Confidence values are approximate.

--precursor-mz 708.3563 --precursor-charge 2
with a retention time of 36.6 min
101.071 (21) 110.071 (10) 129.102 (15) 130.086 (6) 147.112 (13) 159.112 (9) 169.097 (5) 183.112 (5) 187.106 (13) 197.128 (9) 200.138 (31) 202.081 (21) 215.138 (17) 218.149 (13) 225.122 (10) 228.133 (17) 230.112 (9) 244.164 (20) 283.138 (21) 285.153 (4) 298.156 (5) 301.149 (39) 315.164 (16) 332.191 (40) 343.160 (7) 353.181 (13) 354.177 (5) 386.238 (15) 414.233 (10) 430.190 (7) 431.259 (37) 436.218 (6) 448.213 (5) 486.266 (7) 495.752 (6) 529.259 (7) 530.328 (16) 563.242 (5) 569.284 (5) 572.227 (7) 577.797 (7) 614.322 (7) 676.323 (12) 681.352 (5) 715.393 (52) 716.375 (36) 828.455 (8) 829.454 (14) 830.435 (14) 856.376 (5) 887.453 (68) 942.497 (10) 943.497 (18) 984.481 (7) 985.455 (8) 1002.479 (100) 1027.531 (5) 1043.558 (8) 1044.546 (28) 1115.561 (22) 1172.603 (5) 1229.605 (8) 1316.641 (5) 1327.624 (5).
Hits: {"VSNLDGDGQVVNAK": "very strong, 99%"}
Mods: none
Monoisotopic mass: 1414.7052 Da
Mass error: -5.1 ppm
Matched intensity: 62%
Bond coverage: 11 of 13
Order taken from the database: D7-Q9
Peak assignments:
m/z 1002.479: y10
m/z 887.453: y9
m/z 332.191: y3
m/z 301.149: b3
m/z 431.259: y4
m/z 200.138: y2-H2O
m/z 1115.561: y11
m/z 283.138: b3-H2O
m/z 101.071: immonium Q
m/z 202.081: int. SN
m/z 228.133: int. NL
m/z 530.328: y5
m/z 315.164: y3-NH3
m/z 129.102: y1-H2O
m/z 386.238: a4
m/z 830.435: y8
m/z 147.112: y1
m/z 218.149: y2
m/z 187.106: b2
m/z 414.233: b4
m/z 159.112: a2
m/z 985.455: b10
m/z 1229.605: y12
m/z 430.190: int. SNLD
m/z 343.160: int. NLD
m/z 529.259: b5
m/z 130.086: y1-NH3
m/z 169.097: b2-H2O
m/z 1316.641: y13
m/z 285.153: int. GQV

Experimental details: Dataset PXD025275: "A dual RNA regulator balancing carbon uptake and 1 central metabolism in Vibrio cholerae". This sample is of Vibrio cholerae O1 biovar El Tor str. N16961 origin. Conditions of this sample: material: cell lysate immunoprecipitate; genotype: wild type with SPA-tagged vcdP over-expression plasmid; treatment: anti-FLAG pull-down; medium: LB; time: mid-log phase. Digestion: trypsin. The fragmentation method was HCD, and the measurements were made on Q Exactive Plus.